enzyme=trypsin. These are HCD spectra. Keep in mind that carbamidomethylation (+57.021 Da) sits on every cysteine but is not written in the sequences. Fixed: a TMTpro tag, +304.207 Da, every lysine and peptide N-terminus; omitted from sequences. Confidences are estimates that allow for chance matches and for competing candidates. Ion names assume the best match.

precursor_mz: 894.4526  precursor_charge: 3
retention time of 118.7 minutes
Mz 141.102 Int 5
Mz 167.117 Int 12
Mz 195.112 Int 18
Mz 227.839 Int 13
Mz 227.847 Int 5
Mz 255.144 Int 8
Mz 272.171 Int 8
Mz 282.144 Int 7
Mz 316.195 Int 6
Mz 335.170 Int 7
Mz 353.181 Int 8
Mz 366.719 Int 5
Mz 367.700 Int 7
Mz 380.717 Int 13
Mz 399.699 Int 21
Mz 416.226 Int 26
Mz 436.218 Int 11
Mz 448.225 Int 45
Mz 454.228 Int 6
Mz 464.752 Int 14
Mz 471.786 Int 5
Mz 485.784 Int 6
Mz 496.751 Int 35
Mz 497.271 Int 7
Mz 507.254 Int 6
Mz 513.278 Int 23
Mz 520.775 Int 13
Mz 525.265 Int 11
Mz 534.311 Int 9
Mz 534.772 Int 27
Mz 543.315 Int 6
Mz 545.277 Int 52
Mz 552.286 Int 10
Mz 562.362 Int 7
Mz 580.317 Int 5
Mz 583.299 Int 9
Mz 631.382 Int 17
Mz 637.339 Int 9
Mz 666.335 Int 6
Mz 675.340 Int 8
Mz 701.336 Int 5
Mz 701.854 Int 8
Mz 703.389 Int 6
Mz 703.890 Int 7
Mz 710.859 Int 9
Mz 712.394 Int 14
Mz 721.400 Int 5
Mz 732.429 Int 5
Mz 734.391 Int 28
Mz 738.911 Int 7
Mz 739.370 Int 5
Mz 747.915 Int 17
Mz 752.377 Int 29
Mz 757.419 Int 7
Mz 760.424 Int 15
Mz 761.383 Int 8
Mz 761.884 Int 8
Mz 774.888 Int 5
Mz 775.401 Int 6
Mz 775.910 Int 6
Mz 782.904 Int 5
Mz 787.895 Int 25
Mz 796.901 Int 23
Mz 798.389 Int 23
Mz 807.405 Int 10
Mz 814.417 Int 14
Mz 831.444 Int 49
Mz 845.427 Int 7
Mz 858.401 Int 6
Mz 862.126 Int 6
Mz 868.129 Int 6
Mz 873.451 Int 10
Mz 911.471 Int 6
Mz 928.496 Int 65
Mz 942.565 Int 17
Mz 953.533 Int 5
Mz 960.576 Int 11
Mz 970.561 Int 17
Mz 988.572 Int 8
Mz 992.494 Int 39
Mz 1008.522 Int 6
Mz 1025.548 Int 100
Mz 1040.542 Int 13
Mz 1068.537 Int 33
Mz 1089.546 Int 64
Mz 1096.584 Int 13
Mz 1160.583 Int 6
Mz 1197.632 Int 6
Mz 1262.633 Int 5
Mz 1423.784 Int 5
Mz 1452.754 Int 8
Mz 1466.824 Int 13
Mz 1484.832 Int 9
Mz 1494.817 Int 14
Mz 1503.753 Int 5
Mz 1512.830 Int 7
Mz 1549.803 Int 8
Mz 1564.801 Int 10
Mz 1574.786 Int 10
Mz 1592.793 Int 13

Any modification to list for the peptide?
Yes, namely phosphorylation on S3 and oxidation on M19.

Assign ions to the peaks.
272.17: y2
701.34: y6
798.39: y7
399.70: y7++
448.23: y8++
992.49: y9
496.75: y9++
1089.55: y10
545.28: y10++
1160.58: y11
807.41: y16++
562.36: b2
858.40: b4
1068.54: b6
534.77: b6++
583.30: b7++
1262.63: b8
675.34: b9++
710.86: b10++
761.38: b11++
1592.79: b12
796.90: b12++
845.43: b13++
255.14: y2-NH3
580.32: y5-CH4SO
637.34: y6-CH4SO
734.39: y7-CH4SO
367.70: y7-CH4SO++
831.44: y8-CH4SO
416.23: y8-CH4SO++
928.50: y9-CH4SO
464.75: y9-CH4SO++
1025.55: y10-CH4SO
513.28: y10-CH4SO++
1096.58: y11-CH4SO
1197.63: y12-CH4SO
1452.75: y15-CH4SO
1549.80: y16-CH4SO
631.38: b3-H3PO4
316.20: b3-H3PO4++
760.42: b4-H3PO4
380.72: b4-H3PO4++
970.56: b6-H3PO4
485.78: b6-H3PO4++
534.31: b7-H3PO4++
666.34: b9-H2O++
701.85: b10-H2O++
1423.78: b11-H3PO4
1503.75: b11-H2O
712.39: b11-H3PO4++
752.38: b11-H2O++
1494.82: b12-H3PO4
1574.79: b12-H2O
747.92: b12-H3PO4++
787.90: b12-H2O++
1040.54: a6
1564.80: a12
167.12: internal-PP-CO
195.11: internal-PP
282.14: internal-PPS
353.18: internal-PPSA
454.23: internal-PPSAT
525.27: internal-PPSATA
761.88: b11++ iso1

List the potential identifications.
TRS[+79.9663]EPLPPSATAPPPPGPM[+15.9949]QPR
How sure: very high

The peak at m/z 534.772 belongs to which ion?
The ion b6++ accounts for m/z 534.772: the first 6 residues (TRSEPL), charge 2+.

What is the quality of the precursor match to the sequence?
Against the calculated m/z of 894.4529, the error is -0.3 ppm.

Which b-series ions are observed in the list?
b2, b4, b6, b7, b8, b9, b10, b11, b12 and b13.